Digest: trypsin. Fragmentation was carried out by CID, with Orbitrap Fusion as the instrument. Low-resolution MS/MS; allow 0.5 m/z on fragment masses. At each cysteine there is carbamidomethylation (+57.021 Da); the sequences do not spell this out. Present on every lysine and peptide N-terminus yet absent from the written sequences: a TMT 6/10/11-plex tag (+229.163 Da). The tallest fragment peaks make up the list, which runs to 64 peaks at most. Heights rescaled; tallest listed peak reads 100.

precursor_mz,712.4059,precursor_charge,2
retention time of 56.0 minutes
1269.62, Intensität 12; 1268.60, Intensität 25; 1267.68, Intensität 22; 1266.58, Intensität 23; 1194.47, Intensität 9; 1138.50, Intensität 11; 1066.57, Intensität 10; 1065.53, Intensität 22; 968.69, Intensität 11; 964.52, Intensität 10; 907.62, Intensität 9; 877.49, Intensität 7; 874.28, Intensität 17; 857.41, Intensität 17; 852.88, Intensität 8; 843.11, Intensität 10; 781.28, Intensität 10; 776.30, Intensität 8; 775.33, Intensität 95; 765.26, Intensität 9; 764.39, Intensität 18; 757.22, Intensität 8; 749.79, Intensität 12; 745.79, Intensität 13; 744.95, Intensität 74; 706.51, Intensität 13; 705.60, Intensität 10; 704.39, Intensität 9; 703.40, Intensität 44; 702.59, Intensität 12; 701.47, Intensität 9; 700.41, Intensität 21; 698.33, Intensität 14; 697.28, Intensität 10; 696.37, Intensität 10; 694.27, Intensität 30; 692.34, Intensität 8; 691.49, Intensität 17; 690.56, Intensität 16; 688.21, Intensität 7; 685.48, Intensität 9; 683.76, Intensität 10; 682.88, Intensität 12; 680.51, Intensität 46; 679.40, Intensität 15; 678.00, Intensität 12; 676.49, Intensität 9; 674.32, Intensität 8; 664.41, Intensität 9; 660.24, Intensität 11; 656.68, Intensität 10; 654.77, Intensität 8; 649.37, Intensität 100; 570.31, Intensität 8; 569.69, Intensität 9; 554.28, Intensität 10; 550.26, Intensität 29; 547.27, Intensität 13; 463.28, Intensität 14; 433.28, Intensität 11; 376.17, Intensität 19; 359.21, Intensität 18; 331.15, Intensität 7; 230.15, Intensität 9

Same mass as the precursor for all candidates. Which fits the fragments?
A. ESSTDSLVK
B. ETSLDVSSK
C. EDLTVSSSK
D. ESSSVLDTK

Choice B, ETSLDVSSK.

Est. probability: 0.99
Fragment ions:
331.15  a1
359.21  b1 or y1-17
376.17  y1
463.28  y2
547.27  b3
550.26  y3
649.37  y4
660.24  b4
703.40  prec-18^2
757.22  b5-18
764.39  y5
765.26  y5+i
775.33  b5
776.30  b5+i
874.28  b6
877.49  y6
964.52  y7
1065.53  y8
1066.57  y8+i